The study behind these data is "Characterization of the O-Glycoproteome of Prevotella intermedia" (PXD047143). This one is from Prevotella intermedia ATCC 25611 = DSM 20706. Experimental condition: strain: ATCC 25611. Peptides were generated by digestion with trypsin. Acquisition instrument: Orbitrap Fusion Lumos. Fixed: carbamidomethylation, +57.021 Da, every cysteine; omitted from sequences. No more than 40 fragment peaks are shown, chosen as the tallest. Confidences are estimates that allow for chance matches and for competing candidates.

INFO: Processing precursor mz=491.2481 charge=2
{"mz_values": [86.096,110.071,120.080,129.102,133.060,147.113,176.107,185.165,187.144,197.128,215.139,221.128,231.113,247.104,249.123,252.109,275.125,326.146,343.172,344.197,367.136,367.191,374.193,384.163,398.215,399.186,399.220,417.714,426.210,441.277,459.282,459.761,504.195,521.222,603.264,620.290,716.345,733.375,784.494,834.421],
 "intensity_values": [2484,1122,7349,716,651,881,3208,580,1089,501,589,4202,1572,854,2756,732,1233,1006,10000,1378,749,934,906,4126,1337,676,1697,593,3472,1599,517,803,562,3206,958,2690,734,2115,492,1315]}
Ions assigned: 133.060: y1 +N | 247.104: y2 +N | 384.163: y3 +H | 521.222: y4 +H | 620.290: y5 +V | 733.375: y6 +I | 367.191: y6^2+ | 834.421: y7 +T | 417.714: y7^2+ | 249.123: b2 +FT | 367.136: y3-NH3 | 504.195: y4-NH3 | 603.264: y5-NH3 | 716.345: y6-NH3 | 231.113: b2-H2O | 344.197: b3-H2O | 221.128: a2 | 187.144: internal-TI-CO | 197.128: internal-TI-H2O | 215.139: internal-TI | 252.109: internal-HN | 275.125: internal-HH | 374.193: internal-VHH | 86.096: immonium L/I | 110.071: immonium H | 120.080: immonium F
Plausible peptides:
1. FTIVHHNN, confident
Chemical formula: C44H64N14O12
Calculated monoisotopic mass: 980.4828 Da
Precursor error: -1.2 ppm
Share of listed intensity explained: 63%
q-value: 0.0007
Observed mass: 980.482 Da
Peptide ends: one end was not made by the enzyme
Order not fixed by the main ion series: none